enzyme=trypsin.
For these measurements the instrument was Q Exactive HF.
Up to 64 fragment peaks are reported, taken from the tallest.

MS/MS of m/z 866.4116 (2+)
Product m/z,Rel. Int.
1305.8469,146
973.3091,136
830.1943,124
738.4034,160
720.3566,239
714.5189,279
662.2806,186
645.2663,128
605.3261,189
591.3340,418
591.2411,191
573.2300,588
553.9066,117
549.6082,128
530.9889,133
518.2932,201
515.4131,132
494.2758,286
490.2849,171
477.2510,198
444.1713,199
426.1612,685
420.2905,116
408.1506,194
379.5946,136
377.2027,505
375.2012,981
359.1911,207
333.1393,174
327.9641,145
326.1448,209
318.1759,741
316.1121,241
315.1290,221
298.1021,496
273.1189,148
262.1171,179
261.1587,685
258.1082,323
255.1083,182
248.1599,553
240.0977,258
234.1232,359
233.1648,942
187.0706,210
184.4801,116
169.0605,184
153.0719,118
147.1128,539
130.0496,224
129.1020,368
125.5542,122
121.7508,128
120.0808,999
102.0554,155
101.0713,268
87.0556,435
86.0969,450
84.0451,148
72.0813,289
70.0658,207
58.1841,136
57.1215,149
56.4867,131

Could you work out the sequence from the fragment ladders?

Taking the precursor at m/z 866.4116 with its charge of 2+, we get a neutral mass of 1730.809 Da.

y series read C-terminus first; origin at water plus a proton (19.018):
y1 147.1128: +128.0950 = K
y2 248.1599: +101.0471 = T
y3 377.2027: +129.0428 = E
y4 490.2849: +113.0822 = L/I
y5 591.3340: +101.0491 = T
y6 738.4034: +147.0694 = F
Delta (MH+ - last y): 993.41 = an unresolved gap

b-ion ladder, read starting at the N-terminus, from a single proton (1.007):
b ion 187.0706: +186.0633 = a gap that fits W, or A + D, or E + G (order open)
b ion 316.1121: +129.0415 = E
b ion 444.1713: +128.0592 = Q
b ion 591.2411: +147.0698 = F
b ion 662.2806: +71.0395 = A

From b 662.2806, y 738.4034 and the neutral mass: 332.14 = an unresolved gap

Result: [186.0633]EQFA[332.14]FTLETK, incomplete where a mass is shown. Read L as L or I.

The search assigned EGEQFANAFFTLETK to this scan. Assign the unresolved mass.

186.0633 Da is EG, whose residues add up to 186.064.
332.14 Da is NAF, whose residues add up to 332.148.
Whole peptide: calculated 1730.815 Da, measured 1730.809.

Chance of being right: 99%
Identified fragments: 84.0451 is E-H2O immonium; 86.0969 is L/I immonium; 87.0556 is N immonium; 101.0713 is Q immonium; 102.0554 is a1; 120.0808 is F immonium; 129.1020 is y1-H2O; 147.1128 is y1; 169.0605 is b2-H2O; 187.0706 is b2; 248.1599 is y2; 298.1021 is b3-H2O; 315.1290 is int GEQ; 316.1121 is b3; 359.1911 is y3-H2O; 377.2027 is y3; 426.1612 is b4-H2O; 444.1713 is b4; 490.2849 is y4; 573.2300 is b5-H2O; 591.2411 is b5; 591.3340 is y5; 662.2806 is b6; 738.4034 is y6
Further peaks fit a co-eluting peptide: FLNFFNNIDSTVGNK, charge 2, m/z 865.43; its peaks: 261.1587 is b2; 318.1759 is y3; 375.2012 is b3; 518.2932 is y5; 605.3261 is y6